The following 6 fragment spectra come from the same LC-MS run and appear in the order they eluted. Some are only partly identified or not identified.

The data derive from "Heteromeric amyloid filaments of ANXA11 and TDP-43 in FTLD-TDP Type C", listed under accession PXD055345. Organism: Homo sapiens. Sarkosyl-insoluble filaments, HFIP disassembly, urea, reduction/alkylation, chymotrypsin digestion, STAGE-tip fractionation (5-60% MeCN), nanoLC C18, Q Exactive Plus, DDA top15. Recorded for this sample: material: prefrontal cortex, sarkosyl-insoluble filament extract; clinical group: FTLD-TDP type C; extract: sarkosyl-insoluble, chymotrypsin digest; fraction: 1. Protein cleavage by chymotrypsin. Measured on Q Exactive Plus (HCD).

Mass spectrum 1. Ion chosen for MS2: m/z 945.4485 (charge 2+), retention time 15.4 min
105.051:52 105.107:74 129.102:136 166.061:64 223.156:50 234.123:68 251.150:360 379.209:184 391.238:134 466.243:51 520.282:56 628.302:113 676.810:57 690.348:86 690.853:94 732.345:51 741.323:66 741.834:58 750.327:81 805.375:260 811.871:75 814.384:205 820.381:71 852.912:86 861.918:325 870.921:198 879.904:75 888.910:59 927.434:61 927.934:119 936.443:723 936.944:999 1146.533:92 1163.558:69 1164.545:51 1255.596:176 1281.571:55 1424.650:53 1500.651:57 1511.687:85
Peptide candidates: {"LHQSHEEREH[Oxidation]AEKLM": "fairly confident, 95%"}
Modifications: oxidation on H10
Calculated monoisotopic mass: 1888.8850 Da
Explained intensity: 77%
Cleavages seen: 10 of 14
Stretches of unproven order: H5-E6, E7-E9, H10-A11
Marked peaks:
m/z 391.238: y3
m/z 520.282: y4
m/z 1424.650: y11
m/z 1511.687: y12
m/z 820.381: y13^2
m/z 888.910: y14^2
m/z 251.150: b2
m/z 379.209: b3
m/z 466.243: b4
m/z 732.345: b6
m/z 1146.533: b9
m/z 750.327: b12^2
m/z 814.384: b13^2
m/z 870.921: b14^2
m/z 811.871: y13-17^2
m/z 879.904: y14-18^2
m/z 1281.571: b10-18
m/z 676.810: b11-18^2
m/z 741.323: b12-18^2
m/z 741.834: b12-17^2
m/z 805.375: b13-18^2
m/z 861.918: b14-18^2
m/z 223.156: a2
m/z 936.443: precursor-18^2
m/z 936.944: precursor-17^2

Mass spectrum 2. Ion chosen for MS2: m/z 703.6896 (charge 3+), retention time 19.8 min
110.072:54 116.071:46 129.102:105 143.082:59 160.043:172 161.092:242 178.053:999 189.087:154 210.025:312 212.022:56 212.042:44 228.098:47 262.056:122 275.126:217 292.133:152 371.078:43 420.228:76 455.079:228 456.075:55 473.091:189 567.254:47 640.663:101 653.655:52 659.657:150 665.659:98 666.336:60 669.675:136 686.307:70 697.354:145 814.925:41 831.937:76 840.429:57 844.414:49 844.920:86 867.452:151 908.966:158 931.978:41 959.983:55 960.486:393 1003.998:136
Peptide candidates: {"TSGEAEQQRKSKEIDKC[Carbamidomethyl]L at M+2": "doubtful, 30%", "TSGEAEQQ[Deamidated]RKSKEIDKC[Carbamidomethyl]L at M+1": "doubtful, 15%", "TSGEAEQ[Deamidated]QRKSKEIDKC[Carbamidomethyl]L at M+1": "doubtful, 15%"}
Marked peaks (top candidate):
m/z 292.133: y2
m/z 420.228: y3
m/z 959.983: y16^2
m/z 189.087: b2
m/z 844.414: b15^2
m/z 228.098: b3-18
m/z 161.092: a2
m/z 844.920: b15^2 isotope
m/z 960.486: y16^2 isotope

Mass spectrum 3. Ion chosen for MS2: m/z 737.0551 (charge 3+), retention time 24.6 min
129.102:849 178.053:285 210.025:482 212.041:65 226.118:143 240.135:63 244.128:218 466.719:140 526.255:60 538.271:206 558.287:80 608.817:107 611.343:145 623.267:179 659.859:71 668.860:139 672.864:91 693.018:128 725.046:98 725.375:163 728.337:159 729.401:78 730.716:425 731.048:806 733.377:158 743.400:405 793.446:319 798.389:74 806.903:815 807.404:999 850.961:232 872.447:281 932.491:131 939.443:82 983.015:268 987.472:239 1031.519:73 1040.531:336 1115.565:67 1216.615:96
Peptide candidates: {"KDTYN[Deamidated]KLKTKDEPQRETL at M+1": "fairly confident, 90%"}
Modifications: deamidation on N5
Calculated monoisotopic mass: 2207.1434 Da
Explained intensity: 52%
Cleavages seen: 12 of 17
Stretches of unproven order: P13-L18
Marked peaks:
m/z 743.400: y6
m/z 872.447: y7
m/z 987.472: y8
m/z 1115.565: y9
m/z 558.287: y9^2
m/z 1216.615: y10
m/z 608.817: y10^2
m/z 672.864: y11^2
m/z 729.401: y12^2
m/z 793.446: y13^2
m/z 850.961: y14^2
m/z 932.491: y15^2
m/z 983.015: y16^2
m/z 1040.531: y17^2
m/z 244.128: b2
m/z 623.267: b5
m/z 611.343: b10^2
m/z 668.860: b11^2
m/z 733.377: b12^2
m/z 1031.519: y17-18^2
m/z 226.118: b2-18
m/z 659.859: b11-18^2
m/z 730.716: precursor-18^3
m/z 731.048: precursor-17^3

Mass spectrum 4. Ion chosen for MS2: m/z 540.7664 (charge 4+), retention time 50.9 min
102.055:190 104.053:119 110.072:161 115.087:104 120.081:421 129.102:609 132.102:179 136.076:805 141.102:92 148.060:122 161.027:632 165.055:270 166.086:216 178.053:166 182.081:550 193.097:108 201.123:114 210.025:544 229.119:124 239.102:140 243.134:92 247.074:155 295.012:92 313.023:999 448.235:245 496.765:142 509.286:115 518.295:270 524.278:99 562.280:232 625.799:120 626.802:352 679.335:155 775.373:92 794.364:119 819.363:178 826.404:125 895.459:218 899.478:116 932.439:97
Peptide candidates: {"SRPKEAPEPMELDGPKGTGY at M+1": "fairly confident, 90%"}
Modifications: none
Calculated monoisotopic mass: 2158.0365 Da
Explained intensity: 34%
Cleavages seen: 8 of 19
Stretches of unproven order: S1-E8, G14-T18
Marked peaks:
m/z 182.081: y1
m/z 239.102: y2
m/z 679.335: y7
m/z 794.364: y8
m/z 895.459: b8
m/z 448.235: b8^2
m/z 496.765: b9^2
m/z 562.280: b10^2
m/z 626.802: b11^2
m/z 102.055: Imm-E
m/z 104.053: Imm-M
m/z 136.076: Imm-Y

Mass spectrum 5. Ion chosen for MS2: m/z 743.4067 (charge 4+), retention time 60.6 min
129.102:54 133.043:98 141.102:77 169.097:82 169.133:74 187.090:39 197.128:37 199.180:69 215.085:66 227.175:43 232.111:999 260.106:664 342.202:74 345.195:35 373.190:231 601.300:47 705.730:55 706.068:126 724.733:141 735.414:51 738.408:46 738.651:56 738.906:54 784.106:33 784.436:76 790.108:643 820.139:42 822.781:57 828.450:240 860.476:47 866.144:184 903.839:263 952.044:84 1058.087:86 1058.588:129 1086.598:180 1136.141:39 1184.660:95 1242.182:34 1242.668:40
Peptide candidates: {"C[Carbamidomethyl]VILDPVGPDGKNQLGQKRVVKGEKSF at M+2": "fairly confident, 90%"}
Modifications: carbamidomethylation on C1
Calculated monoisotopic mass: 2967.5964 Da
Explained intensity: 88%
Cleavages seen: 8 of 26
Stretches of unproven order: C1-V2, P9-D10, G11-F27
Marked peaks:
m/z 952.044: y17^2
m/z 1058.087: y19^2
m/z 705.730: y19^3
m/z 1086.598: y20^2
m/z 724.733: y20^3
m/z 1136.141: y21^2
m/z 1184.660: y22^2
m/z 790.108: y22^3
m/z 1242.182: y23^2
m/z 828.450: y23^3
m/z 866.144: y24^3
m/z 903.839: y25^3
m/z 260.106: b2
m/z 373.190: b3
m/z 601.300: b5
m/z 133.043: a1
m/z 232.111: a2
m/z 345.195: a3
m/z 738.408: precursor-18^4
m/z 738.651: precursor-17^4
m/z 169.133: PV-28 internal
m/z 197.128: PV internal
m/z 199.180: IL-28 internal
m/z 227.175: IL internal
m/z 342.202: ILD internal
m/z 706.068: y19^3 isotope
m/z 738.906: precursor-17^4 isotope
m/z 1058.588: y19^2 isotope

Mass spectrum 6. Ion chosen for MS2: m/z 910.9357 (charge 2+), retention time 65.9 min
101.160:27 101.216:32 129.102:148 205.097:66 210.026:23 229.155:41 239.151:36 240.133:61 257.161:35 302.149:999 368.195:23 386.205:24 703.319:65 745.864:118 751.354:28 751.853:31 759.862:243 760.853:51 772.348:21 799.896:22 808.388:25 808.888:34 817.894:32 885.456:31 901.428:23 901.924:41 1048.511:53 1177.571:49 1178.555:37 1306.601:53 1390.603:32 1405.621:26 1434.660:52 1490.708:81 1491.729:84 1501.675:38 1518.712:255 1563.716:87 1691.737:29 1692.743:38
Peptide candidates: {"KQEQEEYQREGIPW at M+1": "confident, 99%"}
Modifications: none
Calculated monoisotopic mass: 1818.8537 Da
Explained intensity: 75%
Cleavages seen: 9 of 13
Stretches of unproven order: K1-Q2, Q8-G11
Marked peaks:
m/z 205.097: y1
m/z 302.149: y2
m/z 885.456: y7
m/z 1048.511: y8
m/z 1177.571: y9
m/z 1306.601: y10
m/z 1434.660: y11
m/z 1563.716: y12
m/z 257.161: b2
m/z 386.205: b3
m/z 772.348: b6
m/z 1405.621: b11
m/z 703.319: b11^2
m/z 1518.712: b12
m/z 759.862: b12^2
m/z 808.388: b13^2
m/z 239.151: b2-18
m/z 240.133: b2-17
m/z 368.195: b3-18
m/z 1501.675: b12-17
m/z 751.354: b12-17^2
m/z 901.428: precursor-18^2
m/z 901.924: precursor-17^2
m/z 751.853: b12-17^2 isotope
m/z 808.888: b13^2 isotope